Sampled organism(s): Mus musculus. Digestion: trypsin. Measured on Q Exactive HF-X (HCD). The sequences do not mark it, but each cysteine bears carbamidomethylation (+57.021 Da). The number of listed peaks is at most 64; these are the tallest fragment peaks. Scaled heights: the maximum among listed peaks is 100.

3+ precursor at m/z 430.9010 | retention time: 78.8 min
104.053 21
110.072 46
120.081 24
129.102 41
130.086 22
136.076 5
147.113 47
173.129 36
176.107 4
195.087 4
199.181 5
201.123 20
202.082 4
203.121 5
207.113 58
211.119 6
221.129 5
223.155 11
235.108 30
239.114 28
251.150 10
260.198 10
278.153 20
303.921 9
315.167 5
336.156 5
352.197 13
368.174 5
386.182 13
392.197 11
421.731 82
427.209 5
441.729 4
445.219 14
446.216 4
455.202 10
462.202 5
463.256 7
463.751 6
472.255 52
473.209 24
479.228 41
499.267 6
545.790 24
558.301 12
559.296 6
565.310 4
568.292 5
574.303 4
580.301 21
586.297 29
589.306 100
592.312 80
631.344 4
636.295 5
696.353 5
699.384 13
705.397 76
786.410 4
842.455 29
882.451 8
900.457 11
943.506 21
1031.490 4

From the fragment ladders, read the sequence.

Precursor m/z 430.9010 at 3+ works out to 1289.681 Da neutral mass.

In the y series, reading runs from the C-terminus and begins at water plus a proton (19.018):
y1 147.113: +128.095 = K
y2 278.153: +131.040 = M
y3 392.197: +114.044 = N
y4 479.228: +87.031 = S
y5 592.312: +113.084 = L/I
y6 705.397: +113.085 = L/I
y7 842.455: +137.058 = H
y8 943.506: +101.051 = T
Taking the last y ion from MH+ leaves 347.18 = an unresolved gap

From the N-terminus, the b series, with one proton (1.007) as its origin:
b2 201.123: +200.116 = possibly L/I + S, or T + V (order not shown)
b? 586.297: +385.174 = an unresolved gap
b? 699.384: +113.087 = L/I

From b 201.123, y 943.506 and the neutral mass: 147.07 = F

These steps get as far as <gap 200.116>FTHLLSNMK, leaving the gaps open. L stands for leucine or isoleucine, which have the same mass.

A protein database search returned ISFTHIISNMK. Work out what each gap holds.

The gap of 200.116 is IS, calculated 200.116.
Peptide mass: 1289.680 Da (calculated).

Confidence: 99%
Peaks accounted for: 147.11 = y1, 278.15 = y2, 392.20 = y3, 479.23 = y4, 592.31 = y5, 705.40 = y6, 842.46 = y7, 421.73 = y7++, 943.51 = y8, 472.26 = y8++, 545.79 = y9++, 589.31 = y10++, 201.12 = b2, 586.30 = b5, 699.38 = b6, 129.10 = y1-H2O, 130.09 = y1-NH3, 462.20 = y4-NH3, 574.30 = y5-H2O, 580.30 = y10-H2O++, 568.29 = b5-H2O, 173.13 = a2, 558.30 = a5, 202.08 = int SN, 207.11 = int SF-CO, 211.12 = int TH-CO, 223.16 = int HI-CO, 235.11 = int SF, 239.11 = int TH, 251.15 = int HI, 315.17 = int ISN, 336.16 = int SFT, 352.20 = int THI, 368.17 = int FTH-H2O, 386.18 = int FTH, 499.27 = int FTHI, 104.05 = Imm-M, 110.07 = Imm-H, 120.08 = Imm-F